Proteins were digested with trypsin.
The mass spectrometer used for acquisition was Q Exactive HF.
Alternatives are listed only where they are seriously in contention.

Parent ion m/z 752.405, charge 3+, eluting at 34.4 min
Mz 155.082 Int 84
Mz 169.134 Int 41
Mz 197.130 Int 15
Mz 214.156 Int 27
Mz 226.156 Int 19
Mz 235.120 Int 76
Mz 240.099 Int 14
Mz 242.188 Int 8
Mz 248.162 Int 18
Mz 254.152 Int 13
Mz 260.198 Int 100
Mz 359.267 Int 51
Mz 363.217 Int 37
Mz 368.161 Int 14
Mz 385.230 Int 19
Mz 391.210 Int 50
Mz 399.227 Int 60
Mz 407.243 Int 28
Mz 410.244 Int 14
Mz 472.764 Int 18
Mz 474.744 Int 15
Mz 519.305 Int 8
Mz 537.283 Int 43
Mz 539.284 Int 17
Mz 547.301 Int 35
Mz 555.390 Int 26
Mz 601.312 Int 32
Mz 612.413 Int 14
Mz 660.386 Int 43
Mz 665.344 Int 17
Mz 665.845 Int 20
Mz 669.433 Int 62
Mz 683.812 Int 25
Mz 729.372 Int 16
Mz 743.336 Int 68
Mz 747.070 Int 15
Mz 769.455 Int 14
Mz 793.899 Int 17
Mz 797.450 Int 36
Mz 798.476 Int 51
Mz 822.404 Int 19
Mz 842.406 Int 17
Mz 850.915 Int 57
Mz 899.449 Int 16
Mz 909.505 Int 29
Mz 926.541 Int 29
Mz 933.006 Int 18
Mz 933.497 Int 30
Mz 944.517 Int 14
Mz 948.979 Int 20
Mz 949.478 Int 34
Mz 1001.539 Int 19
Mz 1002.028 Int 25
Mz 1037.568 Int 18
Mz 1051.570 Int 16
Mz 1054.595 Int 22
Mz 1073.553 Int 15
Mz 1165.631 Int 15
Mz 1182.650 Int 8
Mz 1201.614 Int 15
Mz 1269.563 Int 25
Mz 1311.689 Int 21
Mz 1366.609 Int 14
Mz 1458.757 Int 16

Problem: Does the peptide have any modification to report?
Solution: No, nothing to report.

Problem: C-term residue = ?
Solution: K (lysine).

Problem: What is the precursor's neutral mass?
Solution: Using (m/z − 1.00728) × 3, the mass is 2254.193 Da.

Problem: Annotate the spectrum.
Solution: y2 +LK = 260.20; y3 +V = 359.27; y5 +PV = 555.39; y6 +G = 612.41; y7 +G = 669.43; y8 +E = 798.48; y9 +Q = 926.54; y10 +Q = 1054.60; y11 +Q = 1182.65; y12 +E = 1311.69; y13 +F = 1458.76; y17++ = 933.01; y18++ +H = 1001.54; b2 +GP = 155.08; b3 +V = 254.15; b4 +H = 391.21; b6 +GV = 547.30; b7 +I = 660.39; b8 +H = 797.45; b8++ = 399.23; b9 +F = 944.52; b9++ = 472.76; b10 +E = 1073.55; b10++ = 537.28; b11 +Q = 1201.61; b11++ = 601.31; b12++ +Q = 665.34; b13++ +Q = 729.37; b14++ +E = 793.90; b15++ +G = 822.40; b16++ +G = 850.92; b17++ +P = 899.45; b18++ +V = 948.98; y2-H2O = 242.19; y9-NH3 = 909.51; y10-NH3 = 1037.57; y11-NH3 = 1165.63; b16-NH3++ = 842.41; a3 = 226.16; a4 = 363.22; a6 = 519.31; a8 = 769.46; PV-CO internal = 169.13; PV internal = 197.13; HGVI internal = 407.24; b12++ M+1 = 665.85; b18++ M+1 = 949.48

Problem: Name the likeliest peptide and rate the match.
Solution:
1. GPVHGVIHFEQQQEGGPVVLK | very strong, 99%

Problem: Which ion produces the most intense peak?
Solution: m/z 260.198 represents y2, namely the last 2 residues (LK), charge 1+.

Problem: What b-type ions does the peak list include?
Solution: b2, b3, b4, b6, b7, b8, b9, b10, b11, b12, b13, b14, b15, b16, b17 and b18.